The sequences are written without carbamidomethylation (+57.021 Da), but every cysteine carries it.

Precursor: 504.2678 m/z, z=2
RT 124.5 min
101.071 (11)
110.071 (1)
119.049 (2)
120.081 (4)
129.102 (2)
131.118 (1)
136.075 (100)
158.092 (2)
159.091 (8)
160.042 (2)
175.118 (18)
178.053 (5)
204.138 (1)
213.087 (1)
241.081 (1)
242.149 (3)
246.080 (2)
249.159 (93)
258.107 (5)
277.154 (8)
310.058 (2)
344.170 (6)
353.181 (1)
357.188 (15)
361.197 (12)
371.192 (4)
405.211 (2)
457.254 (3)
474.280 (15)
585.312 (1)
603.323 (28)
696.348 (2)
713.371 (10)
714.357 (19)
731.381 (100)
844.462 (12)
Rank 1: YIQELWR
Certainty: confident, 99%
Modifications: none | Backbone bonds with an ion: 6 of 6 | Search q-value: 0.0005 | Source protein: Large ribosomal subunit protein eL15 (RPL15, P61313) | Residues: 6-12 | Species: Homo sapiens | Residues whose order the peaks leave open: none
What each peak is: 101.071 [imm Q] | 136.075 [imm Y] | 158.092 [y1-NH3] | 159.091 [imm W] | 175.118 [y1] | 242.149 [int IQ] | 249.159 [a2] | 258.107 [int QE] | 277.154 [b2] | 344.170 [y2-NH3] | 353.181 [int IQE-H2O] | 357.188 [y5-H2O²⁺] | 361.197 [y2] | 371.192 [int IQE] | 405.211 [b3] | 457.254 [y3-NH3] | 474.280 [y3] | 585.312 [y4-H2O] | 603.323 [y4] | 713.371 [y5-H2O] | 714.357 [y5-NH3] | 731.381 [y5] | 844.462 [y6]

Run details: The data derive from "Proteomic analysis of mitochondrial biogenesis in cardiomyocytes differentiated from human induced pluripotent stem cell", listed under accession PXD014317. The study covers Homo sapiens and Mus musculus. Isolated mitochondria lysed in 4% SDS Tris buffer; 15 µg protein run on SDS-PAGE, whole lane excised, in-gel trypsin digestion, C18 desalting; LC-MS/MS on Q Exactive. Experimental condition: material: iPSC-derived cardiomyocytes; time: day 13 of differentiation; extract: mitochondria-enriched protein extract. Protease used: trypsin. The instrument was Q Exactive.